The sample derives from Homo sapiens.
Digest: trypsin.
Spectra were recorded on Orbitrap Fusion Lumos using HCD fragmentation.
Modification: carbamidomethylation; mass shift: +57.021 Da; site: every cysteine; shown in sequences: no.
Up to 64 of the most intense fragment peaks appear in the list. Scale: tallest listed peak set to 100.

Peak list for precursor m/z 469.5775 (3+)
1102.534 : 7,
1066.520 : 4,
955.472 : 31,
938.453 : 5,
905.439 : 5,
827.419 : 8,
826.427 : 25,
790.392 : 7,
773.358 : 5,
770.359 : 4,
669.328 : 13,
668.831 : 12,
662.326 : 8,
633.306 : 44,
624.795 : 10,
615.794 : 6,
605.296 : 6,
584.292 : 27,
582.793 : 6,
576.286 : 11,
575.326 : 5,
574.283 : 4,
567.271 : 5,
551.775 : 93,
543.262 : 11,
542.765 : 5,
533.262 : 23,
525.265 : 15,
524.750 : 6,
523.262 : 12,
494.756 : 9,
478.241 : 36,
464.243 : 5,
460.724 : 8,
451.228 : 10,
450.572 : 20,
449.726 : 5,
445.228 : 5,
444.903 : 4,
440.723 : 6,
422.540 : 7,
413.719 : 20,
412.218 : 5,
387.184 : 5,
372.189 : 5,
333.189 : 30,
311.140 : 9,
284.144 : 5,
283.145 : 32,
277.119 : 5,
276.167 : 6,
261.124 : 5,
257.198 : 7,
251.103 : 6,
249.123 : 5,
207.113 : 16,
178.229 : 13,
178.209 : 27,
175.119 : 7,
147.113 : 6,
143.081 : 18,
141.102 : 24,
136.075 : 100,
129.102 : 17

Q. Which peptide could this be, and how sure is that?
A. K[GG]VFQQHYTNK
Est. probability: 99%

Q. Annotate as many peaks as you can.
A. 147.113 = y1; 525.265 = y4; 662.326 = y5; 790.392 = y6; 533.262 = y8(2+); 582.793 = y9(2+); 523.262 = b7(2+); 129.102 = y1-H2O; 773.358 = y6-NH3; 387.184 = y6-NH3(2+); 524.750 = y8-NH3(2+); 574.283 = y9-NH3(2+); 136.075 = immonium Y

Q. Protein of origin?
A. Mitotic checkpoint serine/threonine-protein kinase BUB1 (BUB1, O43683), residues 1056 to 1065.

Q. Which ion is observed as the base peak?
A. Identity of m/z 136.075: immonium Y - the immonium ion of tyrosine.